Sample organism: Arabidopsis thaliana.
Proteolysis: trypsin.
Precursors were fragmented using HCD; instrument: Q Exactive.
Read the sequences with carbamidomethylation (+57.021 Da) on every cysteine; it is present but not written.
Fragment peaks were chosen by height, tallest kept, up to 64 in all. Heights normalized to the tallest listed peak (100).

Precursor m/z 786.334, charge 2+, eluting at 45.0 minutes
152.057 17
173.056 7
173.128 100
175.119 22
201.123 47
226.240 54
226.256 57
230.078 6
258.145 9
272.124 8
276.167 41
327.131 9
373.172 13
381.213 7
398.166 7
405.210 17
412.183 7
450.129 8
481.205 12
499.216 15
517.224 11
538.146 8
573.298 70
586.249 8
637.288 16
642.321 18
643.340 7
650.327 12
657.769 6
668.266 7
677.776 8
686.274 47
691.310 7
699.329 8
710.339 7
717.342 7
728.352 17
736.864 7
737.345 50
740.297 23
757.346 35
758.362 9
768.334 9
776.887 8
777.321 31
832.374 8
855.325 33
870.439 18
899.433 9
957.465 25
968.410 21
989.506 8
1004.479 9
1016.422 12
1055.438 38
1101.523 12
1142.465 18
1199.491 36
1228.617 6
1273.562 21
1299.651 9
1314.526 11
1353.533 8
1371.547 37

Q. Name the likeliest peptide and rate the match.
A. SLGDGSSLDS(ph)PAETR, very high, 99%

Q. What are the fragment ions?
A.
173.056,int GD
173.128,a2
175.119,y1
201.123,b2
230.078,int GDG
258.145,b3
276.167,y2
373.172,b4
405.210,y3
412.183,b5-18
499.216,b6-18
517.224,b6
573.298,y5
586.249,b7-18
637.288,y13-98^2
642.321,y6-98
657.769,y12^2
686.274,y13^2
699.329,b8-18
717.342,b8
737.345,parent-98^2
740.297,y6
757.346,y7-98
777.321,parent-18^2
832.374,b9
855.325,y7
870.439,y8-98
957.465,y9-98
968.410,y8
1055.438,y9
1101.523,y11-98
1142.465,y10
1199.491,y11
1273.562,y13-98
1314.526,y12
1353.533,y13-18
1371.547,y13

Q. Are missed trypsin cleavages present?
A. None present.

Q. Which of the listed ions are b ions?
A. b2, b3, b4, b6, b8 and b9.

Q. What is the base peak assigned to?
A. The peak at m/z 173.128 comes from a2, that is, the first 2 residues (SL), charge 1+, minus CO.

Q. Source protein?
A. Serine/threonine-protein kinase PBL27 (PBL27, Q1PDV6), residues 392 to 406 (shared; other genes: 1).